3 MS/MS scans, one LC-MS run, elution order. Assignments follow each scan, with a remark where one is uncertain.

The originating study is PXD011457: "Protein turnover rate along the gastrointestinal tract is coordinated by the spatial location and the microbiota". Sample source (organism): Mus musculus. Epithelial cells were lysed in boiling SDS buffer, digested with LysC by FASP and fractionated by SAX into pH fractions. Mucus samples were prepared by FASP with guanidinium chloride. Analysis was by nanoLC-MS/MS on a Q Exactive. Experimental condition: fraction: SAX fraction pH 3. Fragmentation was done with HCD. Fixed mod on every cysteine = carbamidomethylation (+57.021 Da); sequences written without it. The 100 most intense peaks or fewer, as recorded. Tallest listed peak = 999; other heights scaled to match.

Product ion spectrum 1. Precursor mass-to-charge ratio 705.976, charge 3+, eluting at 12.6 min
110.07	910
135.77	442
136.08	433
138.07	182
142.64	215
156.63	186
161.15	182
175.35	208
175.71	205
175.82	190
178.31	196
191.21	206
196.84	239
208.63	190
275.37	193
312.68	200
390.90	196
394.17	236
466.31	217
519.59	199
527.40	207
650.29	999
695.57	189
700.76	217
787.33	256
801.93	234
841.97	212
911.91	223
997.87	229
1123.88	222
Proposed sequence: RTNYDHYGDAGENQGYQK
Estimated confidence: speculative, 30%
Measured neutral mass: 2114.906 Da
Fragment assignments:
immonium H 110.07
immonium Y 136.08
b6²⁺ 394.17
b5 650.29
b6 787.33

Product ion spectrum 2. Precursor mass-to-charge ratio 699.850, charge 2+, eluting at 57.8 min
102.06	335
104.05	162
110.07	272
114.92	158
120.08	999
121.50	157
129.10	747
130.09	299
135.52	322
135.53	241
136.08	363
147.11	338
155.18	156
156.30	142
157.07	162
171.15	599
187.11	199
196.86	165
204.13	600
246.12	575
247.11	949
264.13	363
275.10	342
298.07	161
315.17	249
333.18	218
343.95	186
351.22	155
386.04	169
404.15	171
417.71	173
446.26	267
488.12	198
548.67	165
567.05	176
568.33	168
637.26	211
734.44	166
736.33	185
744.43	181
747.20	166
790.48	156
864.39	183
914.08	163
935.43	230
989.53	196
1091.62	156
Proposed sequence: QYEAYVQALEGK
Estimated confidence: good, 90%
Chemical formula: C63H95N15O21 | Backbone bonds with an ion: 5 of 11 | Measured neutral mass: 1397.685 Da | Residues the ladder does not order: Q1-Y5, V6-A8
Fragment assignments:
immonium E 102.06
y1-H2O 129.10
y1-NH3 130.09
immonium Y 136.08
y1 147.11
y2-NH3 187.11
y2 204.13
a2 264.13
b2-NH3 275.10
y3-H2O 315.17
y3 333.18
b3-NH3 404.15
y4 446.26
b5-H2O 637.26
b6-H2O 736.33
y7 744.43
b7-H2O 864.39
b8-H2O 935.43

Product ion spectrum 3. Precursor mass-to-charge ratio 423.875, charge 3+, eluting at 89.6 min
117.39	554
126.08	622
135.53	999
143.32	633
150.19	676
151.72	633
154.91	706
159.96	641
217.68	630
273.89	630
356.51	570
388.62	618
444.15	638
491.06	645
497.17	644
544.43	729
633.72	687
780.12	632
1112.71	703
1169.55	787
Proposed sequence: unidentified
Measured neutral mass: 1268.603 Da